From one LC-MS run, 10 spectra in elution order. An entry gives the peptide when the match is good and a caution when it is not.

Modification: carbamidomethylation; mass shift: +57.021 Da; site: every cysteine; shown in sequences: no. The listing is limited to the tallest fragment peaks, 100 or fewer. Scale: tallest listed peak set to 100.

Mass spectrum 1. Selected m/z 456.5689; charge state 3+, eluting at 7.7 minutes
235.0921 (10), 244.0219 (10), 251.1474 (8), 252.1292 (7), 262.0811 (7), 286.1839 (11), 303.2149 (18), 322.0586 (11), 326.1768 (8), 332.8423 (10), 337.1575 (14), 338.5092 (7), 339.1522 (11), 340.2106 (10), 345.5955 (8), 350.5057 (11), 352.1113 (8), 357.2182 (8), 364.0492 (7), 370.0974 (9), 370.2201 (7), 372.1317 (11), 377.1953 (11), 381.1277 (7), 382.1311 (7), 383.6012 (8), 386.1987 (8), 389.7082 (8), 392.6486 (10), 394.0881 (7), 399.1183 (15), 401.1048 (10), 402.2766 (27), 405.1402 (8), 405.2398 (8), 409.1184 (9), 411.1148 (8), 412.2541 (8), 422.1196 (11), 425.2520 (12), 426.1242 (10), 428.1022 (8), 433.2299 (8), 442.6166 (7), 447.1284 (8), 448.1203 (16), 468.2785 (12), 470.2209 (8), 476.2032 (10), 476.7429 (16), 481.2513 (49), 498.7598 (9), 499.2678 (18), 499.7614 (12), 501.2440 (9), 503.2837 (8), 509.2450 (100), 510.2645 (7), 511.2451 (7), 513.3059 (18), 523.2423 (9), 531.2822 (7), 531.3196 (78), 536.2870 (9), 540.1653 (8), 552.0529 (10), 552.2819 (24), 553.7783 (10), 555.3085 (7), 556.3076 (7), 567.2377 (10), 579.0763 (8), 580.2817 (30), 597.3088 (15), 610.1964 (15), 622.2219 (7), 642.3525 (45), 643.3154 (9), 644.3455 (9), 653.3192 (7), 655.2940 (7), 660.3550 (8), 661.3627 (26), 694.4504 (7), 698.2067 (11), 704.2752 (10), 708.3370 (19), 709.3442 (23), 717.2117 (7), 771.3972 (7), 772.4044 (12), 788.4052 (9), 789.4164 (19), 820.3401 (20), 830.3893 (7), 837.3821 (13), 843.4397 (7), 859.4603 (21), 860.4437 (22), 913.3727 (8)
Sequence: [Glu->pyro-Glu]-EFLHAQEEVKR (prob. 0.75); none of these (prob. 0.25)
Assignments:
286.1839: y2-17
303.2149: y2
332.8423: y8^3
337.1575: HAQ internal
386.1987: y6-17^2
402.2766: y3
481.2513: a4
498.7598: y8^2
509.2450: b4
513.3059: y4-18
531.3196: y4
555.3085: y9^2
580.2817: b5
597.3088: b10^2
642.3525: y5-18
660.3550: y5
708.3370: b6
771.3972: y6-17
788.4052: y6
820.3401: b7-17
837.3821: b7
859.4603: y7

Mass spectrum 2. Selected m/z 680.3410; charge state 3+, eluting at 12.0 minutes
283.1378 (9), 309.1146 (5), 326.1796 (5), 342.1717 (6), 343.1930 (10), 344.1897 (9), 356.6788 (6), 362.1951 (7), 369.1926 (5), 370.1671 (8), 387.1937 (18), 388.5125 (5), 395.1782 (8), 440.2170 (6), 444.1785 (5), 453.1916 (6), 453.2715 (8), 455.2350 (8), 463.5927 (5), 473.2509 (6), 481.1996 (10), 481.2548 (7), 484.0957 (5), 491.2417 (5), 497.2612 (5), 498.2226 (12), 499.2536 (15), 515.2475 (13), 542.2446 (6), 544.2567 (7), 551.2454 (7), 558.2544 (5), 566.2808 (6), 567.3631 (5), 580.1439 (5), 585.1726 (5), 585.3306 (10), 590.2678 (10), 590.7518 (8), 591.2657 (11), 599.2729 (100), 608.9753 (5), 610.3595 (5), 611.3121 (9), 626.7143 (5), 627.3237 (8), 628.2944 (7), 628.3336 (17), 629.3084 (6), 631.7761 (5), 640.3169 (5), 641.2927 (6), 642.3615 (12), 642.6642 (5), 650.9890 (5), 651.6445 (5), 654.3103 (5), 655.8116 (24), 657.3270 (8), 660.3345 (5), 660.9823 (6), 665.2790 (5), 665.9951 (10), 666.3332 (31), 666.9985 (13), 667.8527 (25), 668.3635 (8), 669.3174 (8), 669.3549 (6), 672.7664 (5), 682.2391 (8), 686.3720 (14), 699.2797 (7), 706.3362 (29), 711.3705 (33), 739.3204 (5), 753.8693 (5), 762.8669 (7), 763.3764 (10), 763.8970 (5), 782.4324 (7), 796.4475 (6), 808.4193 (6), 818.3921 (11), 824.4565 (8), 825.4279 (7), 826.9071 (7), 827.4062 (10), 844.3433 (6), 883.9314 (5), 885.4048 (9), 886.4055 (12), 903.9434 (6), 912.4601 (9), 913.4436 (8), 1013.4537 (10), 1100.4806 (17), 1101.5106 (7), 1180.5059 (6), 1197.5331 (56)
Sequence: SQK[Carbamyl]QITIPSQEQEHSQK (prob. 0.80); [Carbamyl]-SQKQITIPSQEQEHSQK (prob. 0.10)
The peaks do not settle the modification site.
Assignments, taking the likeliest candidate:
343.1930: QIT internal
344.1897: y3-18
356.6788: b6-17^2
362.1951: y3
370.1671: b3-17
387.1937: b3
498.2226: b4-17
499.2536: y4
515.2475: b4
590.2678: y10-18^2
590.7518: y10-17^2
599.2729: y10^2
611.3121: b5-17
628.2944: y5
628.3336: b5
655.8116: y11^2
706.3362: y12^2
711.3705: b6-18
739.3204: y6-17
753.8693: y13-18^2
762.8669: y13^2
818.3921: y14-17^2
824.4565: b7-18
825.4279: b7-17
826.9071: y14^2
827.4062: y14^2 isotope
885.4048: y7
903.9434: y15-17^2
912.4601: y15^2
1013.4537: y8
1100.4806: y9
1180.5059: y10-17
1197.5331: y10

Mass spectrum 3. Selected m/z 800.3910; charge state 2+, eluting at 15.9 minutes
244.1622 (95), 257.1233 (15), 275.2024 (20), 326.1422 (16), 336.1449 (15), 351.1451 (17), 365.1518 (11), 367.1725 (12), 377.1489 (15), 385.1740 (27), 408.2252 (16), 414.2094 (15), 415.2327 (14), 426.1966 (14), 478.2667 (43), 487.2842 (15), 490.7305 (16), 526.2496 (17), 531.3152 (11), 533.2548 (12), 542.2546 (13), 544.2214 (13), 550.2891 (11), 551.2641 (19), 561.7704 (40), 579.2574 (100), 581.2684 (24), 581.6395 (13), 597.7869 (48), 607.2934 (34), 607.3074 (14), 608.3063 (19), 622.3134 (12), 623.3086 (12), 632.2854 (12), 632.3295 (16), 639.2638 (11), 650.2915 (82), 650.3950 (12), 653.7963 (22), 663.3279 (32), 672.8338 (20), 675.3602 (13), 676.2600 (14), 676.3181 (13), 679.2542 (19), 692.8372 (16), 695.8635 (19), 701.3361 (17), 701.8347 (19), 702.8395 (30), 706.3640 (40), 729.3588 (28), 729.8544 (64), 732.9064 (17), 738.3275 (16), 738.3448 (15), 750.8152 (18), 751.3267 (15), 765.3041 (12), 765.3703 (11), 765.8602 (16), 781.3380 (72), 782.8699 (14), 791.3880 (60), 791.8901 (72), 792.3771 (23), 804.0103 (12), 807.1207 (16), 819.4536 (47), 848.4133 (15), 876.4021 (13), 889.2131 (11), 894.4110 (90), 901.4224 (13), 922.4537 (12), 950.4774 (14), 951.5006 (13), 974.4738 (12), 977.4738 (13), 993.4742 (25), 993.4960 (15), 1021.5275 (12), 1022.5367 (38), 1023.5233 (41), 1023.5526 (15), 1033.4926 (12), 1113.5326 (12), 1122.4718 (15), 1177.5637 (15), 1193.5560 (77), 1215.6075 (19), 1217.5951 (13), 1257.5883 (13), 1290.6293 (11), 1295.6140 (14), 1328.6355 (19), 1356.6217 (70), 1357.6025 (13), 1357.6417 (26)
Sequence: AAGGQGHAMIVEAYPK (prob. 0.99)
Assignments:
244.1622: y2
257.1233: b4
367.1725: b5-18
385.1740: b5
415.2327: AMIV internal
478.2667: y4
551.2641: a7
561.7704: b12^2
579.2574: b7
607.3074: y5
608.3063: y11^2
632.2854: b8-18
650.2915: b8
663.3279: y12-18^2
706.3640: y6
729.3588: y14^2
781.3380: b9
791.3880: precursor-18^2
791.8901: precursor-17^2
819.4536: y7
876.4021: b10-18
894.4110: b10
950.4774: y8
993.4960: b11
1021.5275: y9
1193.5560: b13
1215.6075: y11
1328.6355: a14
1356.6217: b14

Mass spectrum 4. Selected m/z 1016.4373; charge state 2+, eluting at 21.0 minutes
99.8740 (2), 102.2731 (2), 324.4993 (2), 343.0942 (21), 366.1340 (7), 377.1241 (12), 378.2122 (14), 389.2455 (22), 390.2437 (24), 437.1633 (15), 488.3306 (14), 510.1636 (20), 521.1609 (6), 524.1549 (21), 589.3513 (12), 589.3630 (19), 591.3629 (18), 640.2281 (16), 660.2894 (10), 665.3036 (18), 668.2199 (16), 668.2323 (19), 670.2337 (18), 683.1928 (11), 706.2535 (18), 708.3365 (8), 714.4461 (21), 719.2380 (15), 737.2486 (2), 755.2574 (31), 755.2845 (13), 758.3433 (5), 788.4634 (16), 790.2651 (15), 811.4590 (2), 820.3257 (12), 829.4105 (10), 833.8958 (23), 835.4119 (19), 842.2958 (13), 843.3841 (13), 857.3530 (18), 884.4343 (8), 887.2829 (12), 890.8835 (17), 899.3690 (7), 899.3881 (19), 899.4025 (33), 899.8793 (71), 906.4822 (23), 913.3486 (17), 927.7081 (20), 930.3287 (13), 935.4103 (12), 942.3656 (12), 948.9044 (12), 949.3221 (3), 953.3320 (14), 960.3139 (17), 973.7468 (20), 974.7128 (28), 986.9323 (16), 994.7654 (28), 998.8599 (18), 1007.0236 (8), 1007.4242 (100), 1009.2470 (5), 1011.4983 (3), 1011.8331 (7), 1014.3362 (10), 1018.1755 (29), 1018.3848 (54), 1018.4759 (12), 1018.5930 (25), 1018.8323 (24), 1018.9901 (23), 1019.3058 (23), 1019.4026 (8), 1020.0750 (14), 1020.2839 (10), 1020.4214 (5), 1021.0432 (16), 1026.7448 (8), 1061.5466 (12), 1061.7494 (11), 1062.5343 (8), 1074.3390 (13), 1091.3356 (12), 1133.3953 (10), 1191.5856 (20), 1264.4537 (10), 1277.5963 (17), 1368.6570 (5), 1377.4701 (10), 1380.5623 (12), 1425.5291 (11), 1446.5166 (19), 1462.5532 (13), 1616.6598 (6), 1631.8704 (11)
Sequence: YACN[Deamidated]GTSSEGTDQATVTLR (prob. 0.98)
Assignments:
377.1241: b3-18
389.2455: y3
510.1636: b4
589.3630: y5
668.2323: b6
737.2486: b7-18
755.2574: b7
788.4634: y7
842.2958: b8
890.8835: y17-17^2
899.4025: y17^2
953.3320: b9-18
1061.5466: y10
1425.5291: b14-18

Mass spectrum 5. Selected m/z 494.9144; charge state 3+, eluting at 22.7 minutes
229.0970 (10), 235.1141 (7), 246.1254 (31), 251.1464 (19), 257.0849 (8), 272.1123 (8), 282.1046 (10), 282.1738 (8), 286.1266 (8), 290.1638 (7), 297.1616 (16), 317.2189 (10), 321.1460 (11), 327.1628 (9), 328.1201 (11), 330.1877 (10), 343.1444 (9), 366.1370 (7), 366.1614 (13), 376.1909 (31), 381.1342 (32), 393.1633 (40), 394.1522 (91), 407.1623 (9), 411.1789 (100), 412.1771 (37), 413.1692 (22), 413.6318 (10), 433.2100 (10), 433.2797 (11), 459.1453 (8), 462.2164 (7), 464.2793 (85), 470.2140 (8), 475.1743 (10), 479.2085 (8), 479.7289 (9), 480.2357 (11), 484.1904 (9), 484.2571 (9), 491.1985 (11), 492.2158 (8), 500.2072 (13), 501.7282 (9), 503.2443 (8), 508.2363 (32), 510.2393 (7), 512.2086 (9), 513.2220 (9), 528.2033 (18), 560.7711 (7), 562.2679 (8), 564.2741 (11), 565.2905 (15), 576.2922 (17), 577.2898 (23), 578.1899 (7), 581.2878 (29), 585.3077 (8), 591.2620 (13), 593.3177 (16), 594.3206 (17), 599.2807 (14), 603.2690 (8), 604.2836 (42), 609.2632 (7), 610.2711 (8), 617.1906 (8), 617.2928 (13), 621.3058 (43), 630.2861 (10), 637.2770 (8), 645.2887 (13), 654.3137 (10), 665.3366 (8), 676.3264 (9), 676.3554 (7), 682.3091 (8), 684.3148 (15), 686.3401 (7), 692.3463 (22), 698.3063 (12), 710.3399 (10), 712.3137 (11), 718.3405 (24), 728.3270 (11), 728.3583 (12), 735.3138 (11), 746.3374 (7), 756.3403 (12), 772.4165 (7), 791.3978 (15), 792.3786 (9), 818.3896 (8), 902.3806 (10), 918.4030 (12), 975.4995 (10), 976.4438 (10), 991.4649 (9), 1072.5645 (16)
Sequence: CLHPLAN[Ammonia-loss]ETFVAK (prob. 0.50); none of these (prob. 0.50)
Assignments:
246.1254: a2
317.2189: y3
393.1633: b3-18
411.1789: b3
464.2793: y4
480.2357: a4
501.7282: b9-17^2
508.2363: b4
510.2393: b9^2
593.3177: a5
621.3058: b5
676.3554: y6-18
692.3463: b6
791.3978: y7
918.4030: b8
975.4995: y9
1072.5645: y10

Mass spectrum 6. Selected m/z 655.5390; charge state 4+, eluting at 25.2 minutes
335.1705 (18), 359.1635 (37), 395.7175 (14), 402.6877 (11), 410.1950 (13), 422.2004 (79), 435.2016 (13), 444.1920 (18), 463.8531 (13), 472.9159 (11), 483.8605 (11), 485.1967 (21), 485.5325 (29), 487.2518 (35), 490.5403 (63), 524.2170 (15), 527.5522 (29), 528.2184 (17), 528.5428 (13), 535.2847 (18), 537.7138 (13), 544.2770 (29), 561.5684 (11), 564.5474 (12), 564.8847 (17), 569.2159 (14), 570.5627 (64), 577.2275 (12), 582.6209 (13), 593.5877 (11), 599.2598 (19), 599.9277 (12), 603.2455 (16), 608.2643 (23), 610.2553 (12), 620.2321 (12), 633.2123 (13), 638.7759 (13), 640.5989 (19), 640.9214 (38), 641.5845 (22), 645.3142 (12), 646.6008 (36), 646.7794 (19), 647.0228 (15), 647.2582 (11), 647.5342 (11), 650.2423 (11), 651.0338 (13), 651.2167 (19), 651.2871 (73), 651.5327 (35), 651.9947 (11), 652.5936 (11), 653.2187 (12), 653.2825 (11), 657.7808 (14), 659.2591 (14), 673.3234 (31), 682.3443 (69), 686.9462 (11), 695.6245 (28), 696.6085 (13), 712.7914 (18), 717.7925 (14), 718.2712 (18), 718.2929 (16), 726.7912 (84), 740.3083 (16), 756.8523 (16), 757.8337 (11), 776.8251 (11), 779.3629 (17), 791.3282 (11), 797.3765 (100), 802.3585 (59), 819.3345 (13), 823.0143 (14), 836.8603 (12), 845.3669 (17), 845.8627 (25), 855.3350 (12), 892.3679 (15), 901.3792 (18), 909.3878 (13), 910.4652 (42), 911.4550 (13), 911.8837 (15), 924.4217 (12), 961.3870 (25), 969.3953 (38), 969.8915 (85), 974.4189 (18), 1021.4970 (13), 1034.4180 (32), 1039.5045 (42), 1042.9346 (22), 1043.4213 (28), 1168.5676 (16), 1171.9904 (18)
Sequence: RSDKGEEQCQD[Dehydrated]HQELDFISGMK (prob. 0.85); none of these (prob. 0.15)
Assignments:
335.1705: y3
359.1635: b3
422.2004: y4
487.2518: b4
527.5522: b13^3
535.2847: y5
544.2770: b5
570.5627: b14^3
608.2643: b15^3
646.6008: b16^3
651.0338: precursor-18^4
651.2871: precursor-17^4
651.5327: precursor-17^4 isotope
673.3234: b6
682.3443: y6
695.6245: b17^3
717.7925: b12-18^2
718.2712: b12-17^2
718.2929: b12-18^2 isotope
726.7912: b12^2
779.3629: y7-18
797.3765: y7
802.3585: b7
836.8603: y14-17^2
845.3669: y14^2
845.8627: y14^2 isotope
855.3350: b14^2
909.3878: y15^2
910.4652: y8
911.8837: b15^2
969.3953: b16^2
969.8915: b16^2 isotope
1021.4970: y9-18
1034.4180: b17-17^2
1039.5045: y9
1042.9346: b17^2

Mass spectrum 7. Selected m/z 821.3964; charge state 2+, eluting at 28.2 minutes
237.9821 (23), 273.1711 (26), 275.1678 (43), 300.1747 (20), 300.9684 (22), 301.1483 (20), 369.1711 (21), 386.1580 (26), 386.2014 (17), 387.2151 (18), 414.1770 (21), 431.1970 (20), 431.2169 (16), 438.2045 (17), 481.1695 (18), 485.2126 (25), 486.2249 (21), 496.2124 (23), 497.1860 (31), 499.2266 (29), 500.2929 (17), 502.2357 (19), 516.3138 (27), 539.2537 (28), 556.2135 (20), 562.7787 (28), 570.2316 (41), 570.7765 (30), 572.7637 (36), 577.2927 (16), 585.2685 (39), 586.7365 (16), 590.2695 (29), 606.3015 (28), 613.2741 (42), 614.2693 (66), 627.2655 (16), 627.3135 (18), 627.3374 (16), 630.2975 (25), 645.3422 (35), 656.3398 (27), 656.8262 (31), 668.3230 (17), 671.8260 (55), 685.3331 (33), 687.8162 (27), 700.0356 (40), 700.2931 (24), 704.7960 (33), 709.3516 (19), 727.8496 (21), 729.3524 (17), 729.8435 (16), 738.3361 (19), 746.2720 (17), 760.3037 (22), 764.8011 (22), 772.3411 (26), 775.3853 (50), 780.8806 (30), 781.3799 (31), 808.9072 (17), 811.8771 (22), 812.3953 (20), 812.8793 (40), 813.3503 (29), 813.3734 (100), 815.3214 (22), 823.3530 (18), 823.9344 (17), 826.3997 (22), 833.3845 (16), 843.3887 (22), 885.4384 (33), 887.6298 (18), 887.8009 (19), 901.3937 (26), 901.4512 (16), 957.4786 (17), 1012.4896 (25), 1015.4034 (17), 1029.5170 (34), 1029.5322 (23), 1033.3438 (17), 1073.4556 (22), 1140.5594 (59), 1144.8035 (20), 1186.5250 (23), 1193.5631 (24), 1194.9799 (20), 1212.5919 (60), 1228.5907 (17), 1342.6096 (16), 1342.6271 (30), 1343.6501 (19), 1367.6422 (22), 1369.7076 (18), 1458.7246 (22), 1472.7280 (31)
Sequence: unidentified

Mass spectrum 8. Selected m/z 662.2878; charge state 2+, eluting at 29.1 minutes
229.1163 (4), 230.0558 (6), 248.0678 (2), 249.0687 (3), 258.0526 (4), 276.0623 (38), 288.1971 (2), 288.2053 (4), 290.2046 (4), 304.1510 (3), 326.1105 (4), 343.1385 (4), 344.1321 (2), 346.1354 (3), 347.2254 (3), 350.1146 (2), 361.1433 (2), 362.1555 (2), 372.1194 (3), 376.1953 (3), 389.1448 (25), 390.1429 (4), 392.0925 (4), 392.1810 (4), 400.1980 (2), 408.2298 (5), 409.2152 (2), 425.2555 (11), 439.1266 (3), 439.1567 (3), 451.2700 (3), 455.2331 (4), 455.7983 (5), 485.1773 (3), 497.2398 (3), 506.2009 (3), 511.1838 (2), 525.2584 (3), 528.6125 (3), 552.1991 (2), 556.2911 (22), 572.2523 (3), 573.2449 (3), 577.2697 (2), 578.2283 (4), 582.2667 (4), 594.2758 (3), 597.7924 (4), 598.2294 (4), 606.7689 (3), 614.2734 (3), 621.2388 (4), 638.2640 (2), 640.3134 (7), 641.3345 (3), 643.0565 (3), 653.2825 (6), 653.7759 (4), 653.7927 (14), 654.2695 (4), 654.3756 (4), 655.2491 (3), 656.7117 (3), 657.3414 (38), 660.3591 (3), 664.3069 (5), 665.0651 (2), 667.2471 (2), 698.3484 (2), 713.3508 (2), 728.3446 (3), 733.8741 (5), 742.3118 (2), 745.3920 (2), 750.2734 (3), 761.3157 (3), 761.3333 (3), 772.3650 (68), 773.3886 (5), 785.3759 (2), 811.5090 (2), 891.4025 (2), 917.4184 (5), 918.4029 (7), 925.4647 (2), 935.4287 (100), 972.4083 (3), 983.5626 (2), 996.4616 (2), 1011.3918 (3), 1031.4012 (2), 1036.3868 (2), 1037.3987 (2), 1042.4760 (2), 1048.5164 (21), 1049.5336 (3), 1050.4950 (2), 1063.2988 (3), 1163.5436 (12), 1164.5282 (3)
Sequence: CDIYDTMHLR (prob. 0.99)
Assignments:
229.1163: DI internal
248.0678: a2
258.0526: b2-18
276.0623: b2
288.2053: y2
389.1448: b3
392.1810: DIY internal
408.2298: y3-17
425.2555: y3
485.1773: DTMH internal
511.1838: YDTM internal
552.1991: b4
556.2911: y4
582.2667: y9^2
640.3134: y5-17
653.2825: precursor-18^2
653.7759: precursor-17^2
657.3414: y5
667.2471: b5
750.2734: b6-18
772.3650: y6
917.4184: y7-18
918.4029: y7-17
935.4287: y7
1036.3868: b8
1037.3987: b8 isotope
1048.5164: y8
1163.5436: y9

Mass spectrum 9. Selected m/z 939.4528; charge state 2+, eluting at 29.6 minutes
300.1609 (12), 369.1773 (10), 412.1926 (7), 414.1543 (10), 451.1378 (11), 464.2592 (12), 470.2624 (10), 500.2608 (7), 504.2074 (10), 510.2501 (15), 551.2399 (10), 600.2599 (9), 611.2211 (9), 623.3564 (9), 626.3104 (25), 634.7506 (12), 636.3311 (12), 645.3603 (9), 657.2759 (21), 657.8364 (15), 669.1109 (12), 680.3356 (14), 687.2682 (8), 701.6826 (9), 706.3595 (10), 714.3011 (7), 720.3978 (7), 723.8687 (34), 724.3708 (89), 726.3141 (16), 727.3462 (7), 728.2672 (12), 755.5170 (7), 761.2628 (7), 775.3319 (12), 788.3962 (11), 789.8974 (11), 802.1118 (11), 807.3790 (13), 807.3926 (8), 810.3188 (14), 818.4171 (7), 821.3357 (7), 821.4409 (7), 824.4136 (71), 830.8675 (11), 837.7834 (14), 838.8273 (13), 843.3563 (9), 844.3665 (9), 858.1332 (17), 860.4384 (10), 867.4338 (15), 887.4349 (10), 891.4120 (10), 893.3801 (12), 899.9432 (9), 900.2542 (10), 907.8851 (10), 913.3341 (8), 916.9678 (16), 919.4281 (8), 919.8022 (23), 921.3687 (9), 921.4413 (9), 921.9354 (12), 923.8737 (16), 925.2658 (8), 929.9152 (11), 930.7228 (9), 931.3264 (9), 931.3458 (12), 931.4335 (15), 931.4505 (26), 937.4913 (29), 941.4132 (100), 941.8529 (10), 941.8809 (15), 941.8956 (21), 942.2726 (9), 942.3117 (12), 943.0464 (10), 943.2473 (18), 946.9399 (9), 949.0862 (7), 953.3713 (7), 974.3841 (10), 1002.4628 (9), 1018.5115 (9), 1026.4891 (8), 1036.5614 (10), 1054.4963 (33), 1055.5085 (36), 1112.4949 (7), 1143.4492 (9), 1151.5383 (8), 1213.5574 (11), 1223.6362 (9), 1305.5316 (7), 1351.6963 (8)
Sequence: GSTGEPQGQVLPTGAWHR (prob. 0.90)
Assignments:
414.1543: b5-18
626.3104: y5
657.2759: b7
714.3011: b8
723.8687: y13^2
727.3462: y6
788.3962: y14^2
807.3926: y7-17
824.4136: y7
867.4338: y16^2
937.4913: y8
941.4132: b10
1036.5614: y9
1054.4963: b11
1055.5085: b11 isotope

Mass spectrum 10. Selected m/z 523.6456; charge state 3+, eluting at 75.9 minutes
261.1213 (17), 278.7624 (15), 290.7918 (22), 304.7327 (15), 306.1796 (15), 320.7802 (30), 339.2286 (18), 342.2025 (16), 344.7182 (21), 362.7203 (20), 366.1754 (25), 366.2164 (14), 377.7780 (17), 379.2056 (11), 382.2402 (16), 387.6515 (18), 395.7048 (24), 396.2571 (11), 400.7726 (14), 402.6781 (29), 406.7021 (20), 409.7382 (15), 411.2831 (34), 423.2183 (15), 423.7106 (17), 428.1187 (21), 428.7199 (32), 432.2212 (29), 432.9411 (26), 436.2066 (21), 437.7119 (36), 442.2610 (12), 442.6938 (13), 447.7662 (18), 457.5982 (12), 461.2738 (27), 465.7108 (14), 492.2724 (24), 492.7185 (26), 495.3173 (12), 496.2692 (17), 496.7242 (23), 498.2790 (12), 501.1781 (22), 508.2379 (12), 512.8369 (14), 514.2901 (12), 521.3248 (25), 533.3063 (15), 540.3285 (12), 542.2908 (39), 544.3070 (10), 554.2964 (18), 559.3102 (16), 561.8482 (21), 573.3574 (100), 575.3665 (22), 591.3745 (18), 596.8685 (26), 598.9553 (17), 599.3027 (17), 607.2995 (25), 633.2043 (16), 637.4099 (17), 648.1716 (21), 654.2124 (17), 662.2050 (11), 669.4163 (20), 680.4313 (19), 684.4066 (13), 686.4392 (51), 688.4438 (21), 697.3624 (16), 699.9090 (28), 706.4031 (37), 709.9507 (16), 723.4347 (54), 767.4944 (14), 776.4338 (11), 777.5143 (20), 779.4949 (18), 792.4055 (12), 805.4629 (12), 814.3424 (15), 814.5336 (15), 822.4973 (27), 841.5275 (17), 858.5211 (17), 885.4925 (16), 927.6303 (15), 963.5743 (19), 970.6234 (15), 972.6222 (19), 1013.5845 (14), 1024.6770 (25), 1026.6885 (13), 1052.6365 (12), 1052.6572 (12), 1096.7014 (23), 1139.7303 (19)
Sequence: unidentified

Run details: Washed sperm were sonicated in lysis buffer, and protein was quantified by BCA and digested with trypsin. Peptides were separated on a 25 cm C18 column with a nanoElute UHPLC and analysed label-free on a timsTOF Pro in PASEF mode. Sample details: organism: Macaca fascicularis; material: sperm. Protease for the digest: trypsin. Source instrument: timsTOF Pro.